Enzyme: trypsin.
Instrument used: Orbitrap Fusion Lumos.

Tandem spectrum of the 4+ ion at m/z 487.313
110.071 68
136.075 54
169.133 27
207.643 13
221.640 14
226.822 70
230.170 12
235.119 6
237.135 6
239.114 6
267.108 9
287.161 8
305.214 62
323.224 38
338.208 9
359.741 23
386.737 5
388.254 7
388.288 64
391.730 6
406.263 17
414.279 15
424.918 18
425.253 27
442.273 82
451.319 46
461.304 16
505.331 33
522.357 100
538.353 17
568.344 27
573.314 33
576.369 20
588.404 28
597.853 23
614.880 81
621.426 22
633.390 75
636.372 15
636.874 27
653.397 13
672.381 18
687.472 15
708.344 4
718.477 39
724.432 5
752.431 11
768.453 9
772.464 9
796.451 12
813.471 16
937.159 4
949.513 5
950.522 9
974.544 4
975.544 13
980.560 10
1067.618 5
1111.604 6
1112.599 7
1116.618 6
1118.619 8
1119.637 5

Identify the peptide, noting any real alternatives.
[+304.2071]-TVAGYK[+304.2071]PVAK[+304.2071] 99%

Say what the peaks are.
522.357 y2, 614.880 b6^2, 633.390 b4, 305.214 cleaved tag, 136.075 imm. Y, 451.319 y1, 718.477 y4, 505.331 b2, 359.741 y4^2, 621.426 y3, 576.369 b3, 406.263 b1, 653.397 internal GYK[+304.2071], 796.451 b5, 768.453 a5, 724.432 internal AGYK[+304.2071]

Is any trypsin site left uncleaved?
No.